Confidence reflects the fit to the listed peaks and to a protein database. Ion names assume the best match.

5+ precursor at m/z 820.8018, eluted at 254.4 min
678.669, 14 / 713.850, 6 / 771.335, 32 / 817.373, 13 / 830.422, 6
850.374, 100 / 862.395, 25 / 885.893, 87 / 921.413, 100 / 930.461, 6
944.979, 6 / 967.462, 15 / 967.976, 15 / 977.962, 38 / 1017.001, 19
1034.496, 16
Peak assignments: 771.335 y13²⁺ | 850.374 y15²⁺ +GT | 885.893 y16²⁺ +A | 921.413 y17²⁺ +A | 977.962 y18²⁺ +I | 1034.496 y19²⁺ +L | 862.395 b16²⁺ | 967.462 b18²⁺ +PL | 1017.001 b19²⁺ +V
Interpretation: IEMPFGDTHLAELPDGPLVLIAAGTGMGQMHSLVEHC(+57.02)R
Estimated confidence: 60%
Alternatives: another sequence or form (confidence 40%)

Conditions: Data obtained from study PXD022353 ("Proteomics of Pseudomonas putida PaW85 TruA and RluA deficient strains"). Taxon: Pseudomonas putida KT2440. Proteins were cut into peptides with trypsin. For these measurements the instrument was LTQ Orbitrap XL.